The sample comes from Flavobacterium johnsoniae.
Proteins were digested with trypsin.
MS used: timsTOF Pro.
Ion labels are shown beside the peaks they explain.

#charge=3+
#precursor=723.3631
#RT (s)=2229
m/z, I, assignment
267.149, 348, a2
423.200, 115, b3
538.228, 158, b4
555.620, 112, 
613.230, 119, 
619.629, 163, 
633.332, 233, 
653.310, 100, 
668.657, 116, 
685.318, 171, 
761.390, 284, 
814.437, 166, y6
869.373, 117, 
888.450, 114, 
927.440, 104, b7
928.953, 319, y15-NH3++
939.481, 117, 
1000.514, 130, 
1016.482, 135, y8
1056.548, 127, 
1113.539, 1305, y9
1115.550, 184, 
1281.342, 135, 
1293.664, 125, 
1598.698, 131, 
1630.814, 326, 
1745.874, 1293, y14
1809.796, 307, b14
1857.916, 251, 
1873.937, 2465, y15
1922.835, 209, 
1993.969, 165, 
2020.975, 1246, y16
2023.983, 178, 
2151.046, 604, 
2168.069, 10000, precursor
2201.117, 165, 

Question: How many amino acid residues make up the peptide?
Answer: 17 residues in total.

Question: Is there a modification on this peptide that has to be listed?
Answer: No modification to report.

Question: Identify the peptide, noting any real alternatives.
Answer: FFQDFNKKPSDYYELVK (very high, 99%)

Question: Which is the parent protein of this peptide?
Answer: Phytoene desaturase (SAMN05444388_10339, A0A1M5KE73), residues 67 to 83.

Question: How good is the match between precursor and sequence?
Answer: The theoretical m/z is 723.3615, which gives an error of +2.2 ppm.

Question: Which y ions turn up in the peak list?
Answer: y6, y8, y9, y14, y15 and y16.

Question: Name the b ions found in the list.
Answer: b3, b4, b7 and b14.